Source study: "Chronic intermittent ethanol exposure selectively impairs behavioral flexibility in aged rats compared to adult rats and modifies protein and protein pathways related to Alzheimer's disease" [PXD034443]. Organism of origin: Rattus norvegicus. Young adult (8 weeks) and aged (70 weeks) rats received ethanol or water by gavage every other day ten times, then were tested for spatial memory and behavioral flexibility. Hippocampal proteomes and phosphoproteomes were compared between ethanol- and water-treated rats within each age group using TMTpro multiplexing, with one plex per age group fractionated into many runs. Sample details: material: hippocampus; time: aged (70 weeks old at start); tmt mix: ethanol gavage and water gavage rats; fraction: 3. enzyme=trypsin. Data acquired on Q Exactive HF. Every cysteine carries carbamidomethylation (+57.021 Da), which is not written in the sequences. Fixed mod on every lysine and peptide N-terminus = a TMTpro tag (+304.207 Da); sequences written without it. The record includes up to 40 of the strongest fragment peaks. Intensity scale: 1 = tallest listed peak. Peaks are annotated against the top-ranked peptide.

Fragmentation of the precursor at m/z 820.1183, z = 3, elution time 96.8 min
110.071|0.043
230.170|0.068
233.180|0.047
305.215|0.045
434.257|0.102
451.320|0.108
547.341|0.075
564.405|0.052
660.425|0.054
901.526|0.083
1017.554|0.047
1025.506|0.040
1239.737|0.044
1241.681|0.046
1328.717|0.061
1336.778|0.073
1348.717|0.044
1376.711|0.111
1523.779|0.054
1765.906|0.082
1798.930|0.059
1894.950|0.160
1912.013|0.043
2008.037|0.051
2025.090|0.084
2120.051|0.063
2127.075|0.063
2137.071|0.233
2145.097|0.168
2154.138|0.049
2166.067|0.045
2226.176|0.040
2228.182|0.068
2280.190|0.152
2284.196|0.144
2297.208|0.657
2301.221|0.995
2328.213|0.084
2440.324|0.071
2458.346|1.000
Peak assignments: none made
ID: unknown
Precursor neutral mass: 2457.333 Da